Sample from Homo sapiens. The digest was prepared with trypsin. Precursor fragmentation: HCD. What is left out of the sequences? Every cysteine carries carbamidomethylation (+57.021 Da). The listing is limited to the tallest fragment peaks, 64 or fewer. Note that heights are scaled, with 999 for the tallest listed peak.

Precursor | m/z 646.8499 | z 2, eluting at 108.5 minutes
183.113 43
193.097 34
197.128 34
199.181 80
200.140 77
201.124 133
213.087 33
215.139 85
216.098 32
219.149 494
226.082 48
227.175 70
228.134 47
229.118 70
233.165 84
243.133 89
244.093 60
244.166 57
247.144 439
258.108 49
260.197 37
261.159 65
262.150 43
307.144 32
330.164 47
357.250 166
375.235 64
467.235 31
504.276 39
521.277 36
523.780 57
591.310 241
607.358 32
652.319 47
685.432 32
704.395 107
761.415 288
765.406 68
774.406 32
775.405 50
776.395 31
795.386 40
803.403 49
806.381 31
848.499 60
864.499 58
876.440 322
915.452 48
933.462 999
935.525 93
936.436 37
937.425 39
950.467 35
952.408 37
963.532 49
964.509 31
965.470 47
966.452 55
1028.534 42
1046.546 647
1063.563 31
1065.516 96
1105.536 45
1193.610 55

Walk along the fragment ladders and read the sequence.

The precursor is at m/z 646.8499, its charge is 2+, and its neutral mass is 1291.685 Da.

y ions, from the C-terminus, starting at water plus a proton (19.018):
y2 262.150: +243.132 = a gap that fits D + K, or R + S (order open)
y3 375.235: +113.085 = L/I
y4 504.276: +129.041 = E
y5 591.310: +87.034 = S
y6 704.395: +113.085 = L/I
y7 761.415: +57.020 = G
y8 876.440: +115.025 = tentatively D
y9 933.462: +57.022 = G
y10 1046.546: +113.084 = L/I
y11 1193.610: +147.064 = F
From: last y ion; to: whole peptide (MH+); difference: 99.08 = V

Combined: VFLG<115.025>GLSEL<243.132>. These steps give only the mass of each gap. L = Leu or Ile.

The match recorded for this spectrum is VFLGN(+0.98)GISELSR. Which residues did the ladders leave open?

115.025 = N(+0.98) (calculated 115.027)
243.132 = SR (calculated 243.133)
Calculated mass 1291.677 Da; observed 1291.685 Da.

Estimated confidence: very high, 99%
Peak labels: 262.150 = y2; 375.235 = y3; 504.276 = y4; 591.310 = y5; 704.395 = y6; 761.415 = y7; 876.440 = y8; 933.462 = y9; 467.235 = y9(2+); 1046.546 = y10; 523.780 = y10(2+); 1193.610 = y11; 247.144 = b2; 915.452 = y9-18; 1028.534 = y10-18; 219.149 = a2; 183.113 = int IS-18; 201.124 = int IS; 215.139 = int EL-28; 233.165 = int FL-28; 243.133 = int EL; 261.159 = int FL; 330.164 = int ISE